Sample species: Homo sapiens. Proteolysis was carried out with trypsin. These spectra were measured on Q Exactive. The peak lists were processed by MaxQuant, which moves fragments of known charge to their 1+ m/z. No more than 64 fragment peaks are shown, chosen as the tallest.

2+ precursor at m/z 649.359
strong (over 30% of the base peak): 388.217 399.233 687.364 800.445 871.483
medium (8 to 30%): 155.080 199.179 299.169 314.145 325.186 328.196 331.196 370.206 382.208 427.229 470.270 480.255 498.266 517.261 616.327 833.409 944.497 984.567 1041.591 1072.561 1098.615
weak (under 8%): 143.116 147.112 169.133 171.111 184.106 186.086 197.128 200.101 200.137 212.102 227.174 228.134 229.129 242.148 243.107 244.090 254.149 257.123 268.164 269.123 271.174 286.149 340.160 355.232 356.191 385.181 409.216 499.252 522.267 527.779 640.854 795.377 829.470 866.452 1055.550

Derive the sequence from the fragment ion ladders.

At charge 2+, a precursor m/z of 649.359 gives a neutral mass of 1296.703 Da.

y series, read from the C-terminus, starting from water plus a proton (19.018):
y1 147.112: +128.094 = K
y3 331.196: +184.084 = tentatively P + S, order unknown
y4 388.217: +57.021 = G
y5 517.261: +129.044 = E
y6 616.327: +99.066 = V
y7 687.364: +71.037 = A
y8 800.445: +113.081 = L/I
y9 871.483: +71.038 = A
y10 984.567: +113.084 = L/I
y11 1041.591: +57.024 = G
y12 1098.615: +57.024 = G
MH+ minus the last y ion: 199.10 = tentatively A + Q, order unknown

Starting from a proton (1.007), the b series reads from the N-terminus:
b(n) 200.101: +199.094 = tentatively A + Q, order unknown
b(n) 257.123: +57.022 = G
b(n) 314.145: +57.022 = G
b(n) 427.229: +113.084 = L/I
b(n) 498.266: +71.037 = A

Result: [199.094 Da]GGLALAVEG[184.084 Da]K, incomplete where a mass is shown. L = Leu or Ile.

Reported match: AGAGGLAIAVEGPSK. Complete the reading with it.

- AGA: calculated 199.096, observed 199.094
- PS: calculated 184.085, observed 184.084
Total: 1296.704 Da calculated, 1296.703 Da from the precursor.

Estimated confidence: 0.99
Annotation: {"143.116": "internal-GL-CO", "147.112": "y1", "155.080": "internal-GP", "171.111": "internal-GL", "186.086": "internal-GAG", "200.101": "b3", "228.134": "internal-GGL", "229.129": "a4", "242.148": "internal-GLA", "243.107": "internal-GAGG", "257.123": "b4", "286.149": "a5", "299.169": "internal-AGGL", "314.145": "b5", "331.196": "y3", "355.232": "internal-GLAI", "370.206": "y4-H2O", "388.217": "y4", "399.233": "a6", "409.216": "b6-H2O", "427.229": "b6", "470.270": "a7", "480.255": "b7-H2O", "498.266": "b7", "499.252": "y5-H2O", "517.261": "y5", "616.327": "y6", "687.364": "y7", "800.445": "y8", "871.483": "y9", "984.567": "y10", "1041.591": "y11", "1098.615": "y12"}